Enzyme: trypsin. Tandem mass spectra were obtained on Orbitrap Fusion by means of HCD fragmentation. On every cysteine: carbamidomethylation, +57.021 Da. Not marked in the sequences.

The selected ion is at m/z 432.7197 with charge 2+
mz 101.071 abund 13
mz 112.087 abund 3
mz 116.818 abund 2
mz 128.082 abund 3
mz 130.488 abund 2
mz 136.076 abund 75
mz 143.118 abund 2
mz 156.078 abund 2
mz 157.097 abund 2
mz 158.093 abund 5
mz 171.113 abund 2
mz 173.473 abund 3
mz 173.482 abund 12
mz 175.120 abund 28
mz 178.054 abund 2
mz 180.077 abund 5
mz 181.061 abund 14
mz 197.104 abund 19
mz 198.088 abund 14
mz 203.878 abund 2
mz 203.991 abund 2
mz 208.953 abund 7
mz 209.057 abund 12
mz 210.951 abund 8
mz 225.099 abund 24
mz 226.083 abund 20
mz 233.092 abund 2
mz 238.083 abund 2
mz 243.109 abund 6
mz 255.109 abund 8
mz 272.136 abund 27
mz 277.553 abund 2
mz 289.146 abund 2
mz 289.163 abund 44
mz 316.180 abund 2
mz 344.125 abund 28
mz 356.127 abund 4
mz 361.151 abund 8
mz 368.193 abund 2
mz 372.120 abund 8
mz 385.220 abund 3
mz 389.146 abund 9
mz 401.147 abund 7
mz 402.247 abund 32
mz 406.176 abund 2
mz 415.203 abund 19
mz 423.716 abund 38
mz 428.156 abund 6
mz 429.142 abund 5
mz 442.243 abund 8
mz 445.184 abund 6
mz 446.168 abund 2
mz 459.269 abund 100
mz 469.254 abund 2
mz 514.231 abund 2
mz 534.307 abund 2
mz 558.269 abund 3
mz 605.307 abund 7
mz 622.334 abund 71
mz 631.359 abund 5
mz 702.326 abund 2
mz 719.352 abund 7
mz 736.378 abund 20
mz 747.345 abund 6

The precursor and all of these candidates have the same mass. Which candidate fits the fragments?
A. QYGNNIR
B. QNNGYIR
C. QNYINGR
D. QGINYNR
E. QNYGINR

Choose E, QNYGINR. Matched b and y ions by option: 3 for A, 4 for B, 6 for C, 3 for D and 8 for E.

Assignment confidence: almost certain
Peak assignments: 175.120 = y1 | 289.163 = y2 | 402.247 = y3 | 459.269 = y4 | 622.334 = y5 | 736.378 = y6 | 243.109 = b2 | 406.176 = b3 | 158.093 = y1-NH3 | 272.136 = y2-NH3 | 385.220 = y3-NH3 | 442.243 = y4-NH3 | 605.307 = y5-NH3 | 719.352 = y6-NH3 | 225.099 = b2-H2O | 226.083 = b2-NH3 | 389.146 = b3-NH3 | 445.184 = b4-H2O | 446.168 = b4-NH3 | 558.269 = b5-H2O | 101.071 = a1 | 423.716 = precursor-H2O++ | 143.118 = internal GI-CO | 171.113 = internal GI | 112.087 = immonium R-NH3 | 136.076 = immonium Y